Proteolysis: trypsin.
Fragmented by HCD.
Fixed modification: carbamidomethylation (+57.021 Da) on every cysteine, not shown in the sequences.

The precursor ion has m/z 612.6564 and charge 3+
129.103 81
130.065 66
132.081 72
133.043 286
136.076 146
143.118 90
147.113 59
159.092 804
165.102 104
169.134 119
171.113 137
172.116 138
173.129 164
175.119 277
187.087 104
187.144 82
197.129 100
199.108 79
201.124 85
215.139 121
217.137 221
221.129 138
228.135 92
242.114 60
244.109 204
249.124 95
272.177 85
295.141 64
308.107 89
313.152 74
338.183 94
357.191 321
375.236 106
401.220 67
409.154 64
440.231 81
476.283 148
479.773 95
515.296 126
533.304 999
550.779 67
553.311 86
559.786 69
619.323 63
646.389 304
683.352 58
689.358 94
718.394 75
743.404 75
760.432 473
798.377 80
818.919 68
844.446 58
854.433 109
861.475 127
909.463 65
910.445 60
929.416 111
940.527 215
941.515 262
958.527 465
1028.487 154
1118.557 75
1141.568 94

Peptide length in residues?
Number of residues: 16.

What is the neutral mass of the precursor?
Result 1834.947 Da; calc: (m/z − 1.00728) × 3.

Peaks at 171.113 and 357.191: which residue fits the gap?
The observed gap, 186.078, agrees with the residue mass of tryptophan (W), 186.079.

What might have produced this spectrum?
LGWLTFCPTNLGTTVR (confident, 99%)

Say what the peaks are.
m/z 133.043: immonium C(cam)
m/z 143.118: a_2
m/z 159.092: immonium W
m/z 171.113: b_2
m/z 173.129: internal-TV-CO
m/z 175.119: y_1
m/z 187.144: internal-LT-CO
m/z 197.129: internal-LT-H2O
m/z 199.108: internal-PT
m/z 201.124: internal-TV
m/z 215.139: internal-LT
m/z 221.129: internal-TF-CO
m/z 228.135: internal-NL
m/z 244.109: internal-GW
m/z 249.124: internal-TF
m/z 295.141: internal-PTN-H2O
m/z 308.107: internal-FC
m/z 313.152: internal-PTN
m/z 357.191: b_3
m/z 375.236: y_3
m/z 401.220: internal-WLT
m/z 409.154: internal-TFC
m/z 476.283: y_4
m/z 479.773: y_9++
m/z 515.296: y_5-H2O
m/z 533.304: y_5
m/z 550.779: y_10-H2O++
m/z 553.311: b_5-H2O
m/z 559.786: y_10++
m/z 646.389: y_6
m/z 718.394: b_6
m/z 743.404: y_7-NH3
m/z 760.432: y_7
m/z 844.446: y_8-NH3
m/z 861.475: y_8
m/z 940.527: y_9-H2O
m/z 958.527: y_9
m/z 1118.557: y_10

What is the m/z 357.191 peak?
The peak at m/z 357.191 comes from b_3, that is, the first 3 residues (LGW), charge 1+.